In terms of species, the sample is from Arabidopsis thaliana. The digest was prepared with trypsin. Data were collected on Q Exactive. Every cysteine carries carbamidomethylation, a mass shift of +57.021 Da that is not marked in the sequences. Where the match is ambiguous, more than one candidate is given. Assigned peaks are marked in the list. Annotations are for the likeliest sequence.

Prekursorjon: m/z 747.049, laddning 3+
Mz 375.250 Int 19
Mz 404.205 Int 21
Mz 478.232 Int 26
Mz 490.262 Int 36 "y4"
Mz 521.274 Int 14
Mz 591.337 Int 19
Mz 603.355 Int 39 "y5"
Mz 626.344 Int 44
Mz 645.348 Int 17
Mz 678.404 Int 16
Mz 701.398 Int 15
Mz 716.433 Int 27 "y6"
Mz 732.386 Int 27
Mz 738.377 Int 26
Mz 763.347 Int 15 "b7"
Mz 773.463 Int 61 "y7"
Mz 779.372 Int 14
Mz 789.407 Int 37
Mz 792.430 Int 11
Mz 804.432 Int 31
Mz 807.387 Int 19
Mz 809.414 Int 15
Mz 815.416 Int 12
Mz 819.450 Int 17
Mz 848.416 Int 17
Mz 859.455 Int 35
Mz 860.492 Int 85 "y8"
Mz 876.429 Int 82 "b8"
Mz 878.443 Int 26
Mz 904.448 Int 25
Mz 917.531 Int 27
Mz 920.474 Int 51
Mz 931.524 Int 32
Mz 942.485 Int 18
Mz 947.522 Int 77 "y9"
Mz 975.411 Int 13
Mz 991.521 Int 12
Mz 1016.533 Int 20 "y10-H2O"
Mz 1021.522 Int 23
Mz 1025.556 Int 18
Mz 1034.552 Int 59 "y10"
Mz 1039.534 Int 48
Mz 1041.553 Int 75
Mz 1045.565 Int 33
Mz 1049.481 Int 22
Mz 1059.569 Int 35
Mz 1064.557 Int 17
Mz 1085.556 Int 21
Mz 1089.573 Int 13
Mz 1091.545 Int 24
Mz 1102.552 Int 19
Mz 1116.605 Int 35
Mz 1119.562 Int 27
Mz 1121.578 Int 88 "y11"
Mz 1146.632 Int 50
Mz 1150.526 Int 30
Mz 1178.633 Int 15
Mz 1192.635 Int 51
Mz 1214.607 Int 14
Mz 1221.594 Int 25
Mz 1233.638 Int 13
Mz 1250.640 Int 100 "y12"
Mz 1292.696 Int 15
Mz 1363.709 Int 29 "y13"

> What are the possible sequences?
1. SNAQTFNILESSSSGLIDTVR, probability 0.99

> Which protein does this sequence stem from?
SUN domain-containing protein 1 (SUN1, Q9FF75), residues 407 to 427; the same sequence is also encoded elsewhere (other genes: 3).